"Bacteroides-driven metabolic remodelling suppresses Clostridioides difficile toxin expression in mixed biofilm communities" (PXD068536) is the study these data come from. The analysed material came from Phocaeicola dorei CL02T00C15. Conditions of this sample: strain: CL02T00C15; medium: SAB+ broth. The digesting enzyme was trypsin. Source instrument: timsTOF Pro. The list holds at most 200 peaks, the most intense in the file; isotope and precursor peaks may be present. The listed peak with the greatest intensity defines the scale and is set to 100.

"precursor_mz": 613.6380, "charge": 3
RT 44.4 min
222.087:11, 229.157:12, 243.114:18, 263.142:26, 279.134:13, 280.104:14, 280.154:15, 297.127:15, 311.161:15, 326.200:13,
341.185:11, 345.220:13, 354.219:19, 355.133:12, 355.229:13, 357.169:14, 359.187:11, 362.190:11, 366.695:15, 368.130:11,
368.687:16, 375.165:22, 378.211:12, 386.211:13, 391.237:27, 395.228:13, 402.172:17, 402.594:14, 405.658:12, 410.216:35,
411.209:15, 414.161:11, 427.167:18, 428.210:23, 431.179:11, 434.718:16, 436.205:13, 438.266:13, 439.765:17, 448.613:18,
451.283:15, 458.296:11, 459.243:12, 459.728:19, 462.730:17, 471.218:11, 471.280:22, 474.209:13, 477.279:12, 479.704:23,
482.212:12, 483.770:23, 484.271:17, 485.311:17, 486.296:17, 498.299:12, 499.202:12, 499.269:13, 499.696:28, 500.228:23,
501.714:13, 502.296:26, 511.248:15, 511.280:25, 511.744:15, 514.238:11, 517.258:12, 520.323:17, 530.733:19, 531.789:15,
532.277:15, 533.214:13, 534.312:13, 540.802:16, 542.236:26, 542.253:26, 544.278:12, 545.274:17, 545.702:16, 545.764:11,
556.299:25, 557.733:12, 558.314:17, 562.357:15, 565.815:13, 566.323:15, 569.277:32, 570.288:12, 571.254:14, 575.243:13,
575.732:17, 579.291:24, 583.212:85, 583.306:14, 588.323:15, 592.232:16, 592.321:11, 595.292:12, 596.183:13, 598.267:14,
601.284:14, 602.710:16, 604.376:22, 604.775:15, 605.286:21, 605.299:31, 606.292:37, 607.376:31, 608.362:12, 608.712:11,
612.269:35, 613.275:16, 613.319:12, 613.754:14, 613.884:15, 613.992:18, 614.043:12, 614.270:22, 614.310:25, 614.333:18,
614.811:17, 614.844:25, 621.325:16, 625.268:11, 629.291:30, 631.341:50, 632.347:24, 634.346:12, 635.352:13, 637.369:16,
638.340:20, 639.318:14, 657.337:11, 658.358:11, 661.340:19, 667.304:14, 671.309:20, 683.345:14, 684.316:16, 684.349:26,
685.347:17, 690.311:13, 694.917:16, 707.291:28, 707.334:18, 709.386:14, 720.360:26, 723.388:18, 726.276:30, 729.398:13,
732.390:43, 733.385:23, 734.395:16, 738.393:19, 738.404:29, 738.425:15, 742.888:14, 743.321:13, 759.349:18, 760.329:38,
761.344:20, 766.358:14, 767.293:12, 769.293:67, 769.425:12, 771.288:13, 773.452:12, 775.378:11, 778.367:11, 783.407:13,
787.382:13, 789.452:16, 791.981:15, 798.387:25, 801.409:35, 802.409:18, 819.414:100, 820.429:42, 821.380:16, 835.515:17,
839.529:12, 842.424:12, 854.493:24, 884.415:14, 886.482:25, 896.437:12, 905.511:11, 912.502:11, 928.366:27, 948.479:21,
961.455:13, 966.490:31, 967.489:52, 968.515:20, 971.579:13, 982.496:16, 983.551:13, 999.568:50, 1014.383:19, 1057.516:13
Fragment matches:
502.30  y4
631.34  y5 +E
732.39  y6 +T
366.70  y6++
819.41  y7 +S
410.22  y7++
966.49  y8 +F
542.25  b5
629.29  b6 +S
760.33  b7 +M
801.41  y7-H2O
948.48  y8-H2O
632.35  y5 13C
802.41  y7-H2O 13C
Ranked matches:
- LNQADSMIFSTENQLK (99%)
Mods: none
Formula: C78H127N21O28S
Calculated mass: 1837.8880 Da
Explained intensity: 13%
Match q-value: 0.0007
Source protein: Chaperone protein DnaK (dnaK, A0A076IPJ1)
Precursor neutral mass: 1837.892 Da